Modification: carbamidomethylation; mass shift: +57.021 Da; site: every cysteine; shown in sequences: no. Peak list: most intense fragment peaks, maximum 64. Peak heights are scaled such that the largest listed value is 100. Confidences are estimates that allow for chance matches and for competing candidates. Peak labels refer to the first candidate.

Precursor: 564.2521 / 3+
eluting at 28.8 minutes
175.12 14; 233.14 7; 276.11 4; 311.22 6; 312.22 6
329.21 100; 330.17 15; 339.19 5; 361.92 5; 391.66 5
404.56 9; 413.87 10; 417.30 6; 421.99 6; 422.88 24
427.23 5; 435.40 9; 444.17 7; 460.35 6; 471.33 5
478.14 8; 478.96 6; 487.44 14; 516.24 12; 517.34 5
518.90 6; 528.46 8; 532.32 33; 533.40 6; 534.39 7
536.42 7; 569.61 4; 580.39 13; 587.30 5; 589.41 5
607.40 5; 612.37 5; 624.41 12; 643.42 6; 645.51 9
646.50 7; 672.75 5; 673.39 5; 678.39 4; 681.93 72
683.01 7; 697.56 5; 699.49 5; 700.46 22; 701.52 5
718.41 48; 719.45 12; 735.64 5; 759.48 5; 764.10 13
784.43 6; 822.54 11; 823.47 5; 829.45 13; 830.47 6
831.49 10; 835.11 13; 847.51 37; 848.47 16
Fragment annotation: y1 (175.12); y3 (329.21); y4 (444.17); y5 (607.40); y6 (678.39); y8 (822.54); y9 2+ (487.44); y11 2+ (580.39); b3 (417.30); b4 (532.32); b5 (589.41); b6 (718.41); b7 2+ (435.40); b11 2+ (624.41); b12 2+ (681.93); y3-H2O (311.22); y3-NH3 (312.22); b6-H2O (700.46); b4 iso1 (533.40); b6-H2O iso1 (701.52); b6 iso1 (719.45); y8 iso1 (823.47)
Peptide matches:
1. IFRDGEESGAYDGPR with a sodium ion in place of a proton (+21.982 Da); the site is not settled	fairly high
Measured neutral mass: 1689.734 Da

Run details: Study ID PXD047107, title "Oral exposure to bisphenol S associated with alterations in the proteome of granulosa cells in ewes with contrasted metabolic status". The analysed material came from Ovis aries. Recorded for this sample: strain: Ile-de-France; material: granulosa cells from preovulatory follicles; fraction: gel band 2. The protease here was trypsin. Data were collected on LTQ Orbitrap Velos. Fragment tolerance: 0.5 m/z.